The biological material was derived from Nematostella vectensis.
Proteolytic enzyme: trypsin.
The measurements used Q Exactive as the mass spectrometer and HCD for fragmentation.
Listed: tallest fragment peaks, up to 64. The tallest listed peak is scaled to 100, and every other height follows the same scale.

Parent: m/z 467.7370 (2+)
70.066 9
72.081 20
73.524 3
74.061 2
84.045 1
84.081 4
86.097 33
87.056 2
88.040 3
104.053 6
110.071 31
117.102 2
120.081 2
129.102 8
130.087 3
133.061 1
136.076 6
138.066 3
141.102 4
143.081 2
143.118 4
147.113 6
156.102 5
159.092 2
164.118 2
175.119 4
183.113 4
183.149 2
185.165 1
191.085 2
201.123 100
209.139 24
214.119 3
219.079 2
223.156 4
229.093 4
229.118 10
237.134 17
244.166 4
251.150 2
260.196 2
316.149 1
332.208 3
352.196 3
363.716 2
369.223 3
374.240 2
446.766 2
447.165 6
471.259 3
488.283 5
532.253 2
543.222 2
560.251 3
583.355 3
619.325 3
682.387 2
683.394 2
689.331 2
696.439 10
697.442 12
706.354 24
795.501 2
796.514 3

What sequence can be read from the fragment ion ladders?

Neutral precursor mass: 933.459 Da, from m/z 467.7370 at charge 2+.

The y ions, taken from the C-terminus, build up from water plus a proton (19.018):
y1 147.113: +128.095 = K
y2 260.196: +113.083 = L/I
y3 374.240: +114.044 = N
y4 488.283: +114.043 = N
y5 619.325: +131.042 = M
y6 706.354: +87.029 = S
Intact peptide (MH+) less the final y ion: 228.11 = a gap, perhaps D + L/I, or E + V, or M + P

b ladder from the N-terminus, baseline proton = 1.007:
b2 229.118: +228.111 = a gap, perhaps D + L/I, or E + V, or M + P
b3 316.149: +87.031 = S

From these steps alone: <gap 228.111>SMNNLK. Each L may be isoleucine.

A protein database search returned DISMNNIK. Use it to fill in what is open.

DI weighs 228.111, for the gap of 228.111.
The whole peptide comes to 933.459 Da, against 933.459 measured.

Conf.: high
Fragment ions: {"y1": 147.11, "y2": 260.20, "y3": 374.24, "y4": 488.28, "y5": 619.33, "y6": 706.35, "b2": 229.12, "b3": 316.15, "y1-H2O": 129.10, "y1-NH3": 130.09, "y4-NH3": 471.26, "y6-NH3": 689.33, "b5-H2O": 543.22, "a1": 88.04, "a2": 201.12, "internal-SM-CO": 191.09, "internal-SM": 219.08, "internal-NN": 229.09, "internal-SMNN": 447.17, "Imm-K-NH3": 84.08, "Imm-L/I": 86.10, "Imm-N": 87.06, "Imm-M": 104.05}